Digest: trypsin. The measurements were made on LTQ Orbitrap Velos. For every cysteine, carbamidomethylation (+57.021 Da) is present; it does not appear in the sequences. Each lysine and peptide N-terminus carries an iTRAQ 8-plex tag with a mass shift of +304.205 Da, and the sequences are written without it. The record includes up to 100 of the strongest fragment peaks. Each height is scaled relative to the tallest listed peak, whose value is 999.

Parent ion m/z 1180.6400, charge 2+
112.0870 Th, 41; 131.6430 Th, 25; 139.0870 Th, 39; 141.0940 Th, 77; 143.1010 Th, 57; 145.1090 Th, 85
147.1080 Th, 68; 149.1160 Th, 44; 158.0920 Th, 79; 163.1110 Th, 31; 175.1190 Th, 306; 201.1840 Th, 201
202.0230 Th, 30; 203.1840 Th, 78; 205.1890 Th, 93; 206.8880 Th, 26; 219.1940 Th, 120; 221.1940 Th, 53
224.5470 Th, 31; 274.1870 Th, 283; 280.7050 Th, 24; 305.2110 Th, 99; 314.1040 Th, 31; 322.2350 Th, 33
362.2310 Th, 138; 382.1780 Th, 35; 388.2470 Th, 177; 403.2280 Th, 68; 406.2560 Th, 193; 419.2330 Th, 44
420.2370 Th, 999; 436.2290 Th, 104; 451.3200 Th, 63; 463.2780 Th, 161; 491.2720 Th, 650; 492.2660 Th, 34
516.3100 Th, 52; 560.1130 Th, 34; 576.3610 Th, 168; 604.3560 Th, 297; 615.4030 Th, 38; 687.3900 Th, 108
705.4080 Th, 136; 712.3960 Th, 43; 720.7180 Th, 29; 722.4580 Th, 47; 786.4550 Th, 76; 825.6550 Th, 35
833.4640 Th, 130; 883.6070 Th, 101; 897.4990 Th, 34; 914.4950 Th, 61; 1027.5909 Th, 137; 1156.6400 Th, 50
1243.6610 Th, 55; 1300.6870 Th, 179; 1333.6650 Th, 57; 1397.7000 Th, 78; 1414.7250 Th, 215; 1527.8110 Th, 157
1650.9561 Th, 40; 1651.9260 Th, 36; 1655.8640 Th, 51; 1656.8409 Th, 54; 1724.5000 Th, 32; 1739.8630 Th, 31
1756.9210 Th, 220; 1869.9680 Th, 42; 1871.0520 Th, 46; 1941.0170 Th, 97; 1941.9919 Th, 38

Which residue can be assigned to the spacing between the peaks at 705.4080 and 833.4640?
The peaks are 128.0560 apart, matching glutamine (Q) with residue mass 128.0586.

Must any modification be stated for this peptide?
No, there is none to report.

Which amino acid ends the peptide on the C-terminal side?
Arginine, R.

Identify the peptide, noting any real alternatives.
DAITQLNGSELQGNVIEVR
Probability: 99%

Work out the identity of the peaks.
112.0870 -> imm. R-NH3 | 158.0920 -> y1-NH3 | 175.1190 -> y1 | 274.1870 -> y2 | 305.2110 -> tag ion | 403.2280 -> y3 | 420.2370 -> b1 | 463.2780 -> a2 | 491.2720 -> b2 | 516.3100 -> y4 | 576.3610 -> a3 | 604.3560 -> b3 | 687.3900 -> b4-H2O | 705.4080 -> b4 | 712.3960 -> y6-NH3 | 786.4550 -> y7 | 833.4640 -> b5 | 914.4950 -> y8 | 1027.5909 -> y9 | 1156.6400 -> y10 | 1243.6610 -> y11 | 1300.6870 -> y12 | 1333.6650 -> b10 | 1397.7000 -> y13-NH3 | 1414.7250 -> y13 | 1527.8110 -> y14 | 1655.8640 -> y15 | 1739.8630 -> y16-NH3 | 1756.9210 -> y16 | 1869.9680 -> y17 | 1941.0170 -> y18

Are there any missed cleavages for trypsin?
No, none.

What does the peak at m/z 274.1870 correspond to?
At m/z 274.1870: y2, corresponding to the last 2 residues (VR), charge 1+.